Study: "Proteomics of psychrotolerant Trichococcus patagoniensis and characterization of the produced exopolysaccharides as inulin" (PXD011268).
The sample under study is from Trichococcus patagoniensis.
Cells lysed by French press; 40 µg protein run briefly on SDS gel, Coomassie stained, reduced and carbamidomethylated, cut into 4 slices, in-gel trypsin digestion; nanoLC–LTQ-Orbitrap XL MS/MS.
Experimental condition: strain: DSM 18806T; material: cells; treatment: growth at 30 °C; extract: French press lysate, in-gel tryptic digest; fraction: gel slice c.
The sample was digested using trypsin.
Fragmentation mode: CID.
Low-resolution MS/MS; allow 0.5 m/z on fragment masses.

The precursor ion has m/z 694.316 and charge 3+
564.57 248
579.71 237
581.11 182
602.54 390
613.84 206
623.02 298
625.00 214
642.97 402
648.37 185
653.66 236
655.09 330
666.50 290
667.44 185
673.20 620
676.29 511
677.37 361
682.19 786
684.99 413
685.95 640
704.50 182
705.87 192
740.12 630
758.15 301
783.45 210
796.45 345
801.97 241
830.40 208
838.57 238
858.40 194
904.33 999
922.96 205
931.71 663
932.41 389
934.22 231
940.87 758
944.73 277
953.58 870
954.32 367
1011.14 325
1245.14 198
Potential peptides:
1) TVAW(+31.99)YDNEM(+15.99)SYASQLVR: 0.40
Neutral mass: 2079.926 Da
What each peak is:
579.71 b9++
623.02 b10++
648.37 y11-H2O++
673.20 y6
704.50 b11++
705.87 y12-H2O++
740.12 b12++
796.45 y13++
904.33 b15++
940.87 y15++
944.73 b16-H2O++
953.58 b16++
1011.14 b8
1245.14 b10